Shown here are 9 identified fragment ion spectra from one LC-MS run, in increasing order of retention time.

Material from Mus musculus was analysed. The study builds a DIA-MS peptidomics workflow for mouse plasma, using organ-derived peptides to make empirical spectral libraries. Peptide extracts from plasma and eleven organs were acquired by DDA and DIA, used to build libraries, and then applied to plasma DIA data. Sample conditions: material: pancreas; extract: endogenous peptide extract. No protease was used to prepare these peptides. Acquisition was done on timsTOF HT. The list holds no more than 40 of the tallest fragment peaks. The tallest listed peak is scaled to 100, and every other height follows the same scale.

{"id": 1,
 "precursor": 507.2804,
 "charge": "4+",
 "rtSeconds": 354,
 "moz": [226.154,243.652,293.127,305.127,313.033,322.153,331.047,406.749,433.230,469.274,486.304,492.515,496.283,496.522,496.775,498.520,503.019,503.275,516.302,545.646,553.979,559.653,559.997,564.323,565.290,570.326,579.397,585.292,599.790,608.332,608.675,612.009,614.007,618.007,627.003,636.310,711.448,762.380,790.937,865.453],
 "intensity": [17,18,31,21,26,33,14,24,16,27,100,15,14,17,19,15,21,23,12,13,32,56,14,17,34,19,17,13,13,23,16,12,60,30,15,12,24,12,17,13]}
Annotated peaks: 486.304 y4 | 243.652 y4^2 | 711.448 y6 | 406.749 y7^2 | 559.653 y14^3 | 614.007 y15^3 | 469.274 y4-NH3 | 762.380 b12-NH3^2 | 322.153 a2 | 503.019 p-NH3^4 | 226.154 int. PK | 579.397 int. PKPKK | 503.275 p-NH3^4 13C
Top candidate: WYSSKRKYDTPKPKKN
Match confidence: high
Other possibilities: nothing close
Elemental formula: C93H144N26O25 | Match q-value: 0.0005 | Species: Mus musculus

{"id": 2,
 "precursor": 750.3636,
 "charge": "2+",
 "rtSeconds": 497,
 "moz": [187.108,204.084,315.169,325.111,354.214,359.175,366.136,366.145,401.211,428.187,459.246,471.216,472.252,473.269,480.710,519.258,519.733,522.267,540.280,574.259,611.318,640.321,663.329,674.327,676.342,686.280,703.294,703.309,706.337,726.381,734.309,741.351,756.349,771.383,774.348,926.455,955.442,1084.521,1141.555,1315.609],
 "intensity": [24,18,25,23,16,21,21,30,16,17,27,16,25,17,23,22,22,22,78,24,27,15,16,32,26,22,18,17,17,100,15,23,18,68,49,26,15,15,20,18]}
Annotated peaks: 187.108 y2 | 726.381 y7 | 926.455 y9 | 1141.555 y11 | 359.175 b3 | 574.259 b5 | 703.309 b6 | 774.348 b7 | 611.318 y6-H2O | 519.258 y10-NH3^2 | 686.280 b6-NH3 | 756.349 b7-H2O | 741.351 p-H2O^2 | 315.169 int. VQS | 354.214 int. PKQ | 540.280 int. PKQDA
Top candidate: MVQSQEAPKQDAPA
Match confidence: high
Other possibilities: nothing close
Elemental formula: C62H102N18O23S | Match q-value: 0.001 | Species: Mus musculus

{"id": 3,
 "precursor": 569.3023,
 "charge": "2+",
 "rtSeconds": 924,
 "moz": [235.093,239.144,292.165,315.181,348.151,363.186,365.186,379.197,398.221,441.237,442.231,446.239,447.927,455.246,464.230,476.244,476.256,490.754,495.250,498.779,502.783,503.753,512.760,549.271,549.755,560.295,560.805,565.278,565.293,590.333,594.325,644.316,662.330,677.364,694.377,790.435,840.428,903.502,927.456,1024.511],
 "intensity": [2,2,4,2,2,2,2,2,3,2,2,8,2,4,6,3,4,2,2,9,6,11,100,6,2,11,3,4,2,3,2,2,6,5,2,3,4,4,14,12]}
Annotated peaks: 235.093 y2 | 363.186 y3 | 549.271 y4 | 677.364 y5 | 840.428 y6 | 927.456 y7 | 464.230 y7^2 | 1024.511 y8 | 512.760 y8^2 | 903.502 b7 | 502.783 b8^2 | 503.753 y8-H2O^2 | 560.295 p-H2O^2 | 292.165 int. YK | 315.181 int. KW | 379.197 int. SYK | 565.278 int. SYKW | 662.330 int. PSYKW
Top candidate: IPSYKWKTD
Match confidence: very high
Other possibilities: nothing close
Elemental formula: C54H80N12O15 | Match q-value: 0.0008 | Species: Mus musculus

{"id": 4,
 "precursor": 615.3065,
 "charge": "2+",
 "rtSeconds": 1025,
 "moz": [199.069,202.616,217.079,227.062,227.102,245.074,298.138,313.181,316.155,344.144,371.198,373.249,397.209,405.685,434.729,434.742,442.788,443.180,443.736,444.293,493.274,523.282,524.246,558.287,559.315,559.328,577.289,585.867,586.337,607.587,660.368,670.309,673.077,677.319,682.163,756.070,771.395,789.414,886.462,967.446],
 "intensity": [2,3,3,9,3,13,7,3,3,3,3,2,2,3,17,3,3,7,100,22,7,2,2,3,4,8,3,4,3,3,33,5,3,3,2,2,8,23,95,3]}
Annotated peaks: 373.249 y3 | 444.293 y4 | 559.315 y5 | 660.368 y6 | 789.414 y7 | 886.462 y8 | 443.736 y8^2 | 493.274 y9^2 | 245.074 b2 | 344.144 b3 | 771.395 y7-H2O | 434.729 y8-H2O^2 | 227.062 b2-H2O | 217.079 a2 | 316.155 a3 | 227.102 int. PE | 443.180 int. PETD
Top candidate: EDVPETDARVV
Match confidence: very high
Other possibilities: nothing close
Elemental formula: C51H84N14O21 | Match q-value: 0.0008 | Species: Mus musculus

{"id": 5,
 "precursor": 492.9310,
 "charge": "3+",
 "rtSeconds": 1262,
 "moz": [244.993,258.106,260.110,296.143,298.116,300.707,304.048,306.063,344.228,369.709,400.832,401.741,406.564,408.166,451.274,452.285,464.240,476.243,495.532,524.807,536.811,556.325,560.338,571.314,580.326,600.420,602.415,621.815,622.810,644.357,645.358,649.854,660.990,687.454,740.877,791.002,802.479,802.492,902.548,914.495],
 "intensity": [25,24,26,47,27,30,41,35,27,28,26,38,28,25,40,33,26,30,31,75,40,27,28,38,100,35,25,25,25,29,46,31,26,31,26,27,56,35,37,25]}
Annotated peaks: 600.420 y5 | 687.454 y6 | 344.228 y6^2 | 802.479 y7 | 401.741 y7^2 | 451.274 y8^2 | 524.807 y9^2 | 580.326 y10-NH3^2 | 644.357 y11-H2O^2
Top candidate: GNEQFVDSAKIIR
Match confidence: high
Other possibilities: nothing close
Elemental formula: C64H105N19O21 | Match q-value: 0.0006 | Species: Mus musculus

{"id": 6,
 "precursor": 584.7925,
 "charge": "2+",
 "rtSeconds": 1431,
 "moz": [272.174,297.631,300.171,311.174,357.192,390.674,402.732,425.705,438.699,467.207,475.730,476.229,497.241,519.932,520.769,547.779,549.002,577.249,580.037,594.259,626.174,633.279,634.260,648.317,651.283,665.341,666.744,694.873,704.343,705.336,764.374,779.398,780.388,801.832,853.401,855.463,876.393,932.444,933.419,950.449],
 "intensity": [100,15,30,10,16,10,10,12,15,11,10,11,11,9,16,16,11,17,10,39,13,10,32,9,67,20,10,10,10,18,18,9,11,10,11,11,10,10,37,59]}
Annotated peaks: 300.171 b2 | 357.192 b3 | 665.341 b6 | 950.449 b9 | 648.317 b6-NH3 | 876.393 b8-NH3 | 932.444 b9-H2O | 933.419 b9-NH3 | 272.174 a2 | 594.259 int. PPNNNG
Top candidate: WIGPPNNNGVT
Match confidence: very high
Other possibilities: nothing close
Elemental formula: C52H77N15O16 | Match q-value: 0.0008

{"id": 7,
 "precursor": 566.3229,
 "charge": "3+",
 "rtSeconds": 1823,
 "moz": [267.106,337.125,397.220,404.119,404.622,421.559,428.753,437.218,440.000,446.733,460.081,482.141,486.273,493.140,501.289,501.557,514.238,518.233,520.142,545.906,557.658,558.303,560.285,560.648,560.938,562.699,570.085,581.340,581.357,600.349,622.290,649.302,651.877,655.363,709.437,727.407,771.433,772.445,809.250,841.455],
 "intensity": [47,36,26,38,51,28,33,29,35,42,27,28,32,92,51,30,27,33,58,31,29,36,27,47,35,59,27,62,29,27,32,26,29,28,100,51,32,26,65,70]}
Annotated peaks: 397.220 y3 | 581.340 y5 | 709.437 y6 | 428.753 y7^2 | 486.273 b4 | 727.407 b6 | 841.455 b7 | 771.433 b13^2 | 267.106 y2-NH3 | 560.648 p-NH3^3
Top candidate: SIRELQNFKALLQH
Match confidence: very high
Other possibilities: nothing close
Elemental formula: C76H125N23O21 | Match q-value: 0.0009 | Species: Mus musculus

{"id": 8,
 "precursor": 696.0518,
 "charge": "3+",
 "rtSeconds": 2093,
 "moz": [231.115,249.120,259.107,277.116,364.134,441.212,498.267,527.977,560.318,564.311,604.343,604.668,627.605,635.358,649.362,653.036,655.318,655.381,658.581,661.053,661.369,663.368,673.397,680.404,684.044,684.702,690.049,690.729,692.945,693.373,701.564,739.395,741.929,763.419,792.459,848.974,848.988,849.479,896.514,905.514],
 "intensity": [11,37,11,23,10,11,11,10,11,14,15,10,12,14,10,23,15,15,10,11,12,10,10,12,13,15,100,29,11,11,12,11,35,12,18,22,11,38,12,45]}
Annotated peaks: 364.134 y3 | 673.397 y11^2 | 741.929 y12^2 | 848.974 y14^2 | 905.514 y15^2 | 653.036 y16^3 | 277.116 b2 | 896.514 y15-H2O^2 | 259.107 b2-H2O | 249.120 a2 | 690.049 p-H2O^3 | 849.479 y14^2 13C
Top candidate: EFIDVHVKLPRFKIEES
Match confidence: high
Other possibilities: nothing close
Elemental formula: C97H152N24O27 | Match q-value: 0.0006 | Species: Mus musculus

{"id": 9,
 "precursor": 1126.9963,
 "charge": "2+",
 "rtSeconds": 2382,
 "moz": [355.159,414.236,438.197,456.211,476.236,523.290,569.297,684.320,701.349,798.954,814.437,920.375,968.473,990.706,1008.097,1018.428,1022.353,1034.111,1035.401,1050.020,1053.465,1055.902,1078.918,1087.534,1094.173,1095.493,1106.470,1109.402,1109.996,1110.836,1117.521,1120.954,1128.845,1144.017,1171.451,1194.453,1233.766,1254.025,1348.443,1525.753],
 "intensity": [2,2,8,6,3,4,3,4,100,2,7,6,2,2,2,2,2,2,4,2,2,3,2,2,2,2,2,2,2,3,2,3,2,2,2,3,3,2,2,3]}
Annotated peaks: 476.236 y4 | 701.349 y6 | 814.437 y7 | 1087.534 y9 | 920.375 b9 | 1035.401 b10 | 684.320 y6-NH3 | 355.159 int. PQE | 456.211 int. PQET | 569.297 int. PQETL
Top candidate: MGTSSQNDVDMSWIPQETLN
Match confidence: high
Other possibilities: nothing close
Elemental formula: C93H145N25O36S2 | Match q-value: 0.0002 | Species: Mus musculus